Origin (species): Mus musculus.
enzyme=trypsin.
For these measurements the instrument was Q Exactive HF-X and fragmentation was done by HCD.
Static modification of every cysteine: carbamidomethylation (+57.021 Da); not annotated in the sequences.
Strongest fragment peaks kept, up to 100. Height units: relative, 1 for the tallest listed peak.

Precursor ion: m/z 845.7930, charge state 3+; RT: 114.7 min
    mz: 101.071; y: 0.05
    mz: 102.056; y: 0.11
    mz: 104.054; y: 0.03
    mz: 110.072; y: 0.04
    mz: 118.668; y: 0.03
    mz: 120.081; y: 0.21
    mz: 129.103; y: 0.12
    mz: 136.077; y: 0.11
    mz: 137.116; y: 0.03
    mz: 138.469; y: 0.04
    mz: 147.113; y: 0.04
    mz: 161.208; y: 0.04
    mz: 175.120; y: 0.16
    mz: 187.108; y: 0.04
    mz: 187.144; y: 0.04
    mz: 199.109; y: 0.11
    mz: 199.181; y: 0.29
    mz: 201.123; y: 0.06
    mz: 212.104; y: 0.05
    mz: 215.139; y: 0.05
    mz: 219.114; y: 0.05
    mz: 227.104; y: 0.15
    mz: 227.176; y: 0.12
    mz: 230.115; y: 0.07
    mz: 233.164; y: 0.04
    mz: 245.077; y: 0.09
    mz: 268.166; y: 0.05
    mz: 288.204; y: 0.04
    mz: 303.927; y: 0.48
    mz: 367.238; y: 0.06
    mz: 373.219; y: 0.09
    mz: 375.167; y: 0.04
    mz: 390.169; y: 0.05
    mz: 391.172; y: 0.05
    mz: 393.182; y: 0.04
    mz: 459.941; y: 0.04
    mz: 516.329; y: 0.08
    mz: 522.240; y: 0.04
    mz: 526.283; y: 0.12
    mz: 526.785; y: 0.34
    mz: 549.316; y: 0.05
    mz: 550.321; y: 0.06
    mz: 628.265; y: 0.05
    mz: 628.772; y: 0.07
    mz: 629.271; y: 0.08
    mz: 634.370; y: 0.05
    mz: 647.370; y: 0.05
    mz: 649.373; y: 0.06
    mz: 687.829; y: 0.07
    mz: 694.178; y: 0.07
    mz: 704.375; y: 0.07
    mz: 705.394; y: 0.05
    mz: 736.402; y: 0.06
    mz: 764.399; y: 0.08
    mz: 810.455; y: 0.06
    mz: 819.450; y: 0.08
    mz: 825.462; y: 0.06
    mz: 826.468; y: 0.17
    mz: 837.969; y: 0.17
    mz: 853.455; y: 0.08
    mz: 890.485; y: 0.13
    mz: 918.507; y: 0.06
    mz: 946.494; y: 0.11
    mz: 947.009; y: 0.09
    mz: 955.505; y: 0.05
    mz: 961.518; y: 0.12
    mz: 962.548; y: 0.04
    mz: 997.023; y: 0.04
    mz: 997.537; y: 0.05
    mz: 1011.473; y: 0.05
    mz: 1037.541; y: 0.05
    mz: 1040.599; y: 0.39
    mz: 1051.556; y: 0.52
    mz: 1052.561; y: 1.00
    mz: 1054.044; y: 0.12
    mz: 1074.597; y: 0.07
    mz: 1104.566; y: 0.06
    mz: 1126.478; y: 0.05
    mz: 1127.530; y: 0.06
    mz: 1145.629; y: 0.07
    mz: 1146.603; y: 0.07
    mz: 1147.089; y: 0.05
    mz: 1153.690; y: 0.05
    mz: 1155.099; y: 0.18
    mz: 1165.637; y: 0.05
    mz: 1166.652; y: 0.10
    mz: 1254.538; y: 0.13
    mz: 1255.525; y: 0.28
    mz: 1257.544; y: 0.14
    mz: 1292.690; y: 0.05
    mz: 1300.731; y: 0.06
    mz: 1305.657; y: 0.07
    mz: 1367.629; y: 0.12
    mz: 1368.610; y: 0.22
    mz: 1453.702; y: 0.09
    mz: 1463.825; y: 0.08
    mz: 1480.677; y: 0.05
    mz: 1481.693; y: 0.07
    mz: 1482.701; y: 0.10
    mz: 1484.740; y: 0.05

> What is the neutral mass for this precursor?
Multiplying (m/z − 1.00728) by 3 gives a neutral mass of 2534.357 Da.

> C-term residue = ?
That is arginine (R).

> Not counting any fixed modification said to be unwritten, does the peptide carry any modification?
No.

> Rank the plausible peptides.
ILTTNTWSSELSKLAANAFLAQR
Chance of being right: 99%
Other candidates: none close

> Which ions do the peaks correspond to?
199.181,a2
120.081,imm. F
1155.099,y21++
175.120,y1
890.485,y8
526.283,b5-NH3
1054.044,y19++
227.176,b2
961.518,y9
946.494,y17++
102.056,imm. E
853.455,y16++
819.450,y7
1146.603,y21-NH3++
1074.597,y10
1104.566,y20++
705.394,y6
101.071,imm. Q
634.370,y5
997.023,y18++
Probably mixed in: LGVGAFNLTLSMLPTR [z=2] - y3 373.219, y6 704.375, y8 918.507, y10 1145.629, y11 1292.690